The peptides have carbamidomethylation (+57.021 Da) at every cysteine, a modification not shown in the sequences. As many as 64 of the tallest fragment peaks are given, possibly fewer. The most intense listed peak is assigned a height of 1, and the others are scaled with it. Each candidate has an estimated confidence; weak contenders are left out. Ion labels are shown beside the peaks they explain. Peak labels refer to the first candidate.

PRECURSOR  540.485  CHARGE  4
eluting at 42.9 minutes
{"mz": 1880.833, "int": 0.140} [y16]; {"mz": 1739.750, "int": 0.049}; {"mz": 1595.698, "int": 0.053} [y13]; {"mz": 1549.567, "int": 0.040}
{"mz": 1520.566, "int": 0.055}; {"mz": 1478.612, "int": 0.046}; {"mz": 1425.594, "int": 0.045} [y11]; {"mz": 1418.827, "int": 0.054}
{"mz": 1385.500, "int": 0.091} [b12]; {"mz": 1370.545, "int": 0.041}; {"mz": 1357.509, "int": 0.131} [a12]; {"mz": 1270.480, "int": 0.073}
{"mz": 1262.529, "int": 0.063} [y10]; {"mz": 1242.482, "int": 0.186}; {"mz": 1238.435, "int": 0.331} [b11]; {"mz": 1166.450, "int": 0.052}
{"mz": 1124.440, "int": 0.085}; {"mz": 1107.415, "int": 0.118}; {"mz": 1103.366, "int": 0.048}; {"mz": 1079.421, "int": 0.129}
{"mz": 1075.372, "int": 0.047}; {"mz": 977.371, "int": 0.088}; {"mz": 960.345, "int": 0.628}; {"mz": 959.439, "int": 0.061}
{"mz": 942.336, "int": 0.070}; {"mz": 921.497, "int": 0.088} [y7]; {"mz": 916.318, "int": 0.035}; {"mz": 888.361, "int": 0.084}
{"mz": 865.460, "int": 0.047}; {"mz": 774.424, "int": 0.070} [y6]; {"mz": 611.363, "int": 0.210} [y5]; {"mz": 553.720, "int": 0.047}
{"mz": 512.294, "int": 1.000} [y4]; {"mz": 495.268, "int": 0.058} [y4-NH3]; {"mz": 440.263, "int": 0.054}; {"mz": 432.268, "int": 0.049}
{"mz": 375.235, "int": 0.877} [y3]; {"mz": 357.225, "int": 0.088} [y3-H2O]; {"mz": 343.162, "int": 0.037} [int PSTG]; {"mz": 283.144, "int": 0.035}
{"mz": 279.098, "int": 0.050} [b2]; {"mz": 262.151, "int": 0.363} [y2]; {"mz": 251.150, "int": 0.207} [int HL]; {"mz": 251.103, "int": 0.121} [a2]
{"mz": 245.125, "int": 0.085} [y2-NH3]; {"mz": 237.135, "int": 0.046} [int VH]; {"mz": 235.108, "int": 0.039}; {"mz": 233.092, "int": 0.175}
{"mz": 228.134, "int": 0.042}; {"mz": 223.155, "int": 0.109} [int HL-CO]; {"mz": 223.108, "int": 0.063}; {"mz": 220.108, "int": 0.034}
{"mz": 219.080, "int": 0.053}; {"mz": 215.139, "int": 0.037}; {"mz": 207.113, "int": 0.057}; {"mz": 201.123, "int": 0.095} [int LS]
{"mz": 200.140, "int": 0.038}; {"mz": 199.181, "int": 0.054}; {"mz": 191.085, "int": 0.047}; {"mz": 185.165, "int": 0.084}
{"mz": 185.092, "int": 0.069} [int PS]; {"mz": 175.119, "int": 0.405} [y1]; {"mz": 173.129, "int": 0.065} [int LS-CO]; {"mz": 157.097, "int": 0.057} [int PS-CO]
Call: YDPSTGIYGMDFYVHLSR and a calcium ion in place of two protons (+37.947 Da), position not fixed by the fragments, 90%

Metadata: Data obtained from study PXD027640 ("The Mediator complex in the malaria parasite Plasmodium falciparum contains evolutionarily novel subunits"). Sample source (organism): Plasmodium falciparum 3D7. Sample conditions: strain: 3D7; genotype: PfMed31 HA-tagged; treatment: bait: PfMed31-HA. The protease here was trypsin. The data come from Q Exactive.